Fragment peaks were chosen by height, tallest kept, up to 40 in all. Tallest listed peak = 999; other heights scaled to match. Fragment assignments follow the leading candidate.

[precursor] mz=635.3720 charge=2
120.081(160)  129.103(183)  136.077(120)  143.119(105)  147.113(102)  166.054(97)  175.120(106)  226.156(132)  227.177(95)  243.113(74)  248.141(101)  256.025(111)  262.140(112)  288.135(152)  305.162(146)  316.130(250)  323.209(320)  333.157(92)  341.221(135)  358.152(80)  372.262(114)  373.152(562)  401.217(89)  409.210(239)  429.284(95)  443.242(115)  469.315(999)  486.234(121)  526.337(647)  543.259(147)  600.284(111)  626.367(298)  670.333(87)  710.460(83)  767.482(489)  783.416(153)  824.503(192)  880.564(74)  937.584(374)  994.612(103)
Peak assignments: -
Peptide matches: no peptide assigned
Neutral mass: 1268.729 Da

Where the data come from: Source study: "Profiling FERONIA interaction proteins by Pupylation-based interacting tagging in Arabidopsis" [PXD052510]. Species of origin: Arabidopsis thaliana. Experimental condition: strain: Col-0; extract: anti-FLAG immunoprecipitation of pupylated proteins. Proteolysis: trypsin. Peptides were fragmented with HCD and the spectra were recorded on Orbitrap Fusion Lumos.